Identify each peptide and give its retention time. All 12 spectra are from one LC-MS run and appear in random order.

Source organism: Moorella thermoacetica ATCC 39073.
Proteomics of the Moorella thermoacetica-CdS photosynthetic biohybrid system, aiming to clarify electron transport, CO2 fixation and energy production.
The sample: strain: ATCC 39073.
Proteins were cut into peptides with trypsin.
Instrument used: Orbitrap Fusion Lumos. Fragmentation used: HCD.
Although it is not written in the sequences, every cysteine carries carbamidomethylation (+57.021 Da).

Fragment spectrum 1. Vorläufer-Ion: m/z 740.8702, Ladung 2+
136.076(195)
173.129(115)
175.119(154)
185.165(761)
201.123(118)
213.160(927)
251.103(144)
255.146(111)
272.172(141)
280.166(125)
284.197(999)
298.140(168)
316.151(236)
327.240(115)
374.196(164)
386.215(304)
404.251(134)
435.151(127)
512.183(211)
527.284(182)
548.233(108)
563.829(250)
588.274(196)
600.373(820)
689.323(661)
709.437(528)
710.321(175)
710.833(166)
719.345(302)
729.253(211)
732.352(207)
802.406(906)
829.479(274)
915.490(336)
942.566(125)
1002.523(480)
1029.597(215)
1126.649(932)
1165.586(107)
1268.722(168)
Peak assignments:
175.119 y1
272.172 y2
386.215 y3
588.274 y5
689.323 y6
802.406 y7
915.490 y8
1002.523 y9
1165.586 y10
201.123 b2
316.151 b3
255.146 y2-NH3
298.140 b3-H2O
548.233 b5-H2O
173.129 a2
732.352 precursor-NH3^2+
136.076 imm(Y)
Top hit: LSDYSIITSDNPR (almost certain)
Probably co-isolated: LVAAPSLTQPVSAVK [z=2] - b2 213.160, b3 284.197, y4 404.251, y6 600.373, y8 829.479, y9 942.566, y10 1029.597, y11 1126.649, y13 1268.722
Recorded at 54.8 min

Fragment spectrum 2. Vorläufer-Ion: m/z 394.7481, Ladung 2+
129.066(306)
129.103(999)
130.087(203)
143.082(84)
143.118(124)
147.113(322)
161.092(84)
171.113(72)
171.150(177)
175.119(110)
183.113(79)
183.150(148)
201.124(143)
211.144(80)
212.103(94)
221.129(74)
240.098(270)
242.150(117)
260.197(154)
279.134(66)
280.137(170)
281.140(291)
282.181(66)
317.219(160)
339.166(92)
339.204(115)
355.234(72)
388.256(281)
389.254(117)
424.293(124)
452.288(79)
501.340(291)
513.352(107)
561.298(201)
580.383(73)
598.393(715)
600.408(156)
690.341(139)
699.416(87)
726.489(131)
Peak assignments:
147.113 y1
260.197 y2
501.340 y5
600.408 y6
129.103 y1-H2O
130.087 y1-NH3
161.092 a2
Top hit: STVAGILK (almost certain)
Probably co-isolated: EQVVKPLAGLK [z=3] - y3 317.219, y4 388.256, y6 598.393, y7 726.489
Recorded at 30.5 min

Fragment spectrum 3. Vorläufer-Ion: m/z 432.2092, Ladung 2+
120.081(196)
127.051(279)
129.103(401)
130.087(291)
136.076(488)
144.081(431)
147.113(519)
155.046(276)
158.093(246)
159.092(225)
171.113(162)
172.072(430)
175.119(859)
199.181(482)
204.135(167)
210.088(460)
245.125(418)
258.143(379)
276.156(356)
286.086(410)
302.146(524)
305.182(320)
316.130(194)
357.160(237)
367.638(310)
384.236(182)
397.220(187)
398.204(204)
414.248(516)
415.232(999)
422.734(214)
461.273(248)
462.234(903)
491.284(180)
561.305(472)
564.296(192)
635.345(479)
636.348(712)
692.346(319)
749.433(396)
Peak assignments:
147.113 y1
276.156 y2
462.234 y3
561.305 y4
692.346 y5
172.072 b2
129.103 y1-H2O
130.087 y1-NH3
258.143 y2-H2O
155.046 b2-NH3
286.086 b3-NH3
159.092 imm(W)
Top hit: GNMVWEK (almost certain)
Recorded at 33.2 min

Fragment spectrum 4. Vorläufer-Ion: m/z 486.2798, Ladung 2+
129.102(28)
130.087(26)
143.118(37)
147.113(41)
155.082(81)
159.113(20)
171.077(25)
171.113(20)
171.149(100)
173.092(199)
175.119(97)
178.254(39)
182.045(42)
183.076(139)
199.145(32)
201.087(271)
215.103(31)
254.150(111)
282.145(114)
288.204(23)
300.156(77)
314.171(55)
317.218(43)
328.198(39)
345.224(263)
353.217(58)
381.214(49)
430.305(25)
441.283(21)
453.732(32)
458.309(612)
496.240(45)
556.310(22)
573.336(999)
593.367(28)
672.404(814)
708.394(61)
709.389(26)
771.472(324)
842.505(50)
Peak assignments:
175.119 y1
288.204 y2
345.224 y3
458.309 y4
573.336 y5
672.404 y6
771.472 y7
842.505 y8
201.087 b2
300.156 b3
328.198 y3-NH3
441.283 y4-NH3
556.310 y5-NH3
183.076 b2-H2O
282.145 b3-H2O
381.214 b4-H2O
496.240 b5-H2O
173.092 a2
143.118 internal-AV-CO
171.113 internal-AV
171.149 internal-VV-CO
199.145 internal-VV
215.103 internal-VD
314.171 internal-VVD
Top hit: EAVVDIGIR (almost certain)
Probably co-isolated: DM[+15.9949]DYLGIK [z=2] - y1 147.113, y3 317.218, y4 430.305, y5 593.367, y6 708.394
Recorded at 51.0 min

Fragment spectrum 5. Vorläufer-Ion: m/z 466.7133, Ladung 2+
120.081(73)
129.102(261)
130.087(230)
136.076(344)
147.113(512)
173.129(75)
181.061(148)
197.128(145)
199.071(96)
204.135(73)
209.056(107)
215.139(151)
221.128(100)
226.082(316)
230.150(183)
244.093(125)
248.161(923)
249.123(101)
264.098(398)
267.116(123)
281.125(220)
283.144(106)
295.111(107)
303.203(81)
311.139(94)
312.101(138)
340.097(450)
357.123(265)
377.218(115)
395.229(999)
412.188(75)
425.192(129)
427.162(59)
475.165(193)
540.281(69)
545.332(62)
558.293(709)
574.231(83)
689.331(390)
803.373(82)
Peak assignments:
147.113 y1
248.161 y2
395.229 y3
558.293 y4
689.331 y5
803.373 y6
244.093 b2
129.102 y1-H2O
130.087 y1-NH3
230.150 y2-H2O
377.218 y3-H2O
540.281 y4-H2O
226.082 b2-H2O
357.123 b3-H2O
221.128 internal-FT-CO
249.123 internal-FT
267.116 internal-MY-CO
283.144 internal-YF-CO
295.111 internal-MY
311.139 internal-YF
412.188 internal-YFT
120.081 imm(F)
136.076 imm(Y)
Top hit: ENMYFTK (almost certain)
Recorded at 33.6 min

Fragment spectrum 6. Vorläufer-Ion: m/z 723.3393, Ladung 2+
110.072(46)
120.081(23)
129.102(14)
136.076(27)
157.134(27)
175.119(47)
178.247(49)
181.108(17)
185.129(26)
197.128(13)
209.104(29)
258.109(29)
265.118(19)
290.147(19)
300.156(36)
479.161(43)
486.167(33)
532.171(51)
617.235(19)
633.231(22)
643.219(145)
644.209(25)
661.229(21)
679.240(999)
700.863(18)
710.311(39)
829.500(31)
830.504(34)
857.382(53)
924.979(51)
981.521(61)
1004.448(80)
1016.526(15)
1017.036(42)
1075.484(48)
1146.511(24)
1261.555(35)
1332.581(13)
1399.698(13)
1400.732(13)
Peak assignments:
175.119 y1
290.147 y2
710.311 y5
857.382 y6
1004.448 y7
1075.484 y8
1146.511 y9
1261.555 y10
1332.581 y11
185.129 b2
300.156 b3
157.134 a2
258.109 internal-ADA
120.081 imm(F)
136.076 imm(Y)
Top hit: LADAAFFYQEDR (almost certain)
Recorded at 74.0 min

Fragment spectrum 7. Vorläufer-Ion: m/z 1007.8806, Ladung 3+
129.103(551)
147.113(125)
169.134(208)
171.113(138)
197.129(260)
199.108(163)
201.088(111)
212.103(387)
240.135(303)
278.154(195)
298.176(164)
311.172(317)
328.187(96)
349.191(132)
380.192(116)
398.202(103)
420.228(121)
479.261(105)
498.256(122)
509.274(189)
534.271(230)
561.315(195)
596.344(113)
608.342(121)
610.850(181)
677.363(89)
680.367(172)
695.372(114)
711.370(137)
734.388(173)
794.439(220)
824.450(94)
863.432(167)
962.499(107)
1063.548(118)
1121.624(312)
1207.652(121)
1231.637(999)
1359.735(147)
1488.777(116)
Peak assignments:
147.113 y1
278.154 y2
349.191 y3
420.228 y4
534.271 y5
734.388 y7
863.432 y8
962.499 y9
1063.548 y10
1231.637 y12
1359.735 y13
680.367 y13^2+
1488.777 y14
1207.652 y23^2+
197.129 b2
298.176 b3
509.274 b5
608.342 b6
695.372 b7
794.439 b8
1121.624 b11
129.103 y1-H2O
677.363 b7-H2O
169.134 a2
171.113 internal-VA
199.108 internal-PT
201.088 internal-AE
212.103 internal-PN
311.172 internal-PNV
328.187 internal-VDL
398.202 internal-PNVS
498.256 internal-PATVE
596.344 internal-PNVSVV
Top hit: VPTPNVSVVDLVAELEKPATVESINAAMK (almost certain)
Recorded at 106.1 min

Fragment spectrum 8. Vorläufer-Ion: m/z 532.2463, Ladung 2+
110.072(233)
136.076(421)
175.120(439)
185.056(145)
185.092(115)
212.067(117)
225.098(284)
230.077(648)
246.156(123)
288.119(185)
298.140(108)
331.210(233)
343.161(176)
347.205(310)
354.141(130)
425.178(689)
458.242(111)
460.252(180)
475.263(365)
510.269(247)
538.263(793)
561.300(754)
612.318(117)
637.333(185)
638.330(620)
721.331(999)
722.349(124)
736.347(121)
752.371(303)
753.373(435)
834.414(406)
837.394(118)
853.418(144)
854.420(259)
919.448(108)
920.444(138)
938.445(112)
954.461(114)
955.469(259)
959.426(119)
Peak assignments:
175.120 y1
331.210 y3
460.252 y4
561.300 y5
721.331 y6
834.414 y7
230.077 b2
343.161 b3
212.067 b2-H2O
288.119 internal-TEG
Top hit: DNLCTEGVR (almost certain)
Probably co-isolated: HSEAIVTTNYQTAR [z=3] - b2 225.098, y2 246.156, y3 347.205, b3 354.141, b4 425.178, y4 475.263, b5 538.263, b6 637.333, y5 638.330, y6 752.371, y7 853.418, y8 954.461
Recorded at 22.7 min

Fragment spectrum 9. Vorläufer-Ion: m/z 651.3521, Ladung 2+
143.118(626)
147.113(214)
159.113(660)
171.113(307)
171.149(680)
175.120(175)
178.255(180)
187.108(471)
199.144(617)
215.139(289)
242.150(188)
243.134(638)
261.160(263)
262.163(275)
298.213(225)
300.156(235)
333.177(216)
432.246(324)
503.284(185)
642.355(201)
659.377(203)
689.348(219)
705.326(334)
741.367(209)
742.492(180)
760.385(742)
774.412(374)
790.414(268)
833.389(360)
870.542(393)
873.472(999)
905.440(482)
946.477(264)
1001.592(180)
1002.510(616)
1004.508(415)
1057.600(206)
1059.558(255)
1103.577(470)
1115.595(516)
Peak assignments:
147.113 y1
333.177 y3
432.246 y4
689.348 y6
760.385 y7
873.472 y8
1002.510 y9
1115.595 y10
187.108 b2
159.113 a2
Top hit: SVLELAQEVGEK (almost certain)
Recorded at 71.9 min

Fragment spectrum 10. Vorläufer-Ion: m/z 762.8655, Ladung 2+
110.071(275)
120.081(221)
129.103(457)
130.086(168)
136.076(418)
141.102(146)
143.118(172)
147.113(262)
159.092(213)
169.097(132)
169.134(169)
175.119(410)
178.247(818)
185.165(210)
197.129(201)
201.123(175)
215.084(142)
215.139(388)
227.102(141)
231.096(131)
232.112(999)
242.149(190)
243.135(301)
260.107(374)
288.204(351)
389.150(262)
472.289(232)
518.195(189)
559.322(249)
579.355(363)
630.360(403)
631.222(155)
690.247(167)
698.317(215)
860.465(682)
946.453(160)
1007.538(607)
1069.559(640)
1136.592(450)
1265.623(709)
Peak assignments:
175.119 y1
472.289 y4
559.322 y5
630.360 y6
860.465 y8
1007.538 y9
1265.623 y11
260.107 b2
389.150 b3
518.195 b4
232.112 a2
169.134 internal-PV-CO
197.129 internal-PV
201.123 internal-VT
120.081 imm(F)
Top hit: CVEEFVMASPVTR (almost certain)
Recorded at 69.1 min

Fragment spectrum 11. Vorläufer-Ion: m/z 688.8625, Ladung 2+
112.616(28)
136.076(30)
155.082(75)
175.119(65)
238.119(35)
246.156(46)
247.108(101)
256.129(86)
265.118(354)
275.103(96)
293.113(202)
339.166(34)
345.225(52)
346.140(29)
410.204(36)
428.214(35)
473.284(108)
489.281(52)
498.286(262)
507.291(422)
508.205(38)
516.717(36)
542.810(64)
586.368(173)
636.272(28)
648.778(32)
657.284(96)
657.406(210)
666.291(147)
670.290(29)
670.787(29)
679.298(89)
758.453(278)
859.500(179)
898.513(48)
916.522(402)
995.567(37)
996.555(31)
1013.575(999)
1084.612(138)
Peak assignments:
175.119 y1
246.156 y2
345.225 y3
473.284 y4
586.368 y5
657.406 y6
758.453 y7
859.500 y8
916.522 y9
1013.575 y10
507.291 y10^2+
1084.612 y11
542.810 y11^2+
293.113 b2
898.513 y9-H2O
995.567 y10-H2O
996.555 y10-NH3
498.286 y10-H2O^2+
275.103 b2-H2O
346.140 b3-H2O
265.118 a2
155.082 internal-PG
238.119 internal-PGT-H2O
256.129 internal-PGT
428.214 internal-PGTTA
136.076 imm(Y)
Top hit: EYAPGTTALQVAR (almost certain)
Recorded at 45.6 min

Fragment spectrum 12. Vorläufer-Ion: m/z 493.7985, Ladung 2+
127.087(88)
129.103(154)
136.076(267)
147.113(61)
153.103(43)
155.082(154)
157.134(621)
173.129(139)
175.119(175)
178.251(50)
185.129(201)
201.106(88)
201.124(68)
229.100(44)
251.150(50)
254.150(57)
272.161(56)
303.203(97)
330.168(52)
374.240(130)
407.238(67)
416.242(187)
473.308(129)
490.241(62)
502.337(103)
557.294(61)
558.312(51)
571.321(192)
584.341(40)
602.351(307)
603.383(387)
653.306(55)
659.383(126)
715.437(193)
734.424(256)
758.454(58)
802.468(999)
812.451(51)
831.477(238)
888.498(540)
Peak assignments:
147.113 y1
303.203 y3
374.240 y4
473.308 y5
602.351 y6
715.437 y7
802.468 y8
185.129 b2
272.161 b3
129.103 y1-H2O
584.341 y6-H2O
254.150 b3-H2O
157.134 a2
173.129 internal-LS-CO
201.124 internal-LS
330.168 internal-SLE
Top hit: ALSLEVAGVK (almost certain)
Recorded at 52.4 min